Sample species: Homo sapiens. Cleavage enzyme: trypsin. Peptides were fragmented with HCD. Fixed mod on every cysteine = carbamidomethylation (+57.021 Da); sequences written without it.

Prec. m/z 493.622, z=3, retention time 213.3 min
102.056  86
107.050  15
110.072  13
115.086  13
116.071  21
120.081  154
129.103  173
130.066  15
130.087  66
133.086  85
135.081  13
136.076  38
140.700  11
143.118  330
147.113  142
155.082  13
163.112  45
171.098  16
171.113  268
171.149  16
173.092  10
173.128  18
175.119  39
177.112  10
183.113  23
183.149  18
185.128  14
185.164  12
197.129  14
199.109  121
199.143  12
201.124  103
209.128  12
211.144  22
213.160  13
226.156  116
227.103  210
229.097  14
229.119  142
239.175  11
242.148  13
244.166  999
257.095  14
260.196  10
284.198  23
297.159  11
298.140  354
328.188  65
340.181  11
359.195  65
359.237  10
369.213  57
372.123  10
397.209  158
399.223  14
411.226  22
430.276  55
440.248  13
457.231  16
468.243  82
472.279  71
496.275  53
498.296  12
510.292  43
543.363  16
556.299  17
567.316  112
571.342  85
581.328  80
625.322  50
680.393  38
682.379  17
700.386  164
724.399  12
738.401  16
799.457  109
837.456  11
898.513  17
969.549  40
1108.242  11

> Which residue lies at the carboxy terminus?
K = lysine.

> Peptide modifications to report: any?
No reportable modification.

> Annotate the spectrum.
102.06,immonium E
129.10,y1-18
130.09,y1-17
143.12,a2
147.11,y1
171.10,y3-18^2+
171.11,b2
171.15,internal VV-28
183.15,internal IP-28
185.16,internal VI-28
199.11,internal PE-28
199.14,internal VV
201.12,internal VE-28
211.14,internal IP
213.16,internal VI
226.16,y2-18
227.10,internal PE
229.12,internal VE
244.17,y2
284.20,b3
298.14,internal PEA
328.19,internal VVE
359.20,y3
397.21,internal PEAV
399.22,y11^3+
411.23,internal IPEA
457.23,internal EVLD
472.28,y4
496.28,internal PEAVV
510.29,b5
571.34,y5
581.33,b6
625.32,internal PEAVVE
680.39,b7
682.38,y6-18
700.39,y6
799.46,y7
898.51,y8
969.55,y9

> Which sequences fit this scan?
AVIPEAVVEVLDPK
ID confidence: 0.99
Alternatives: n/a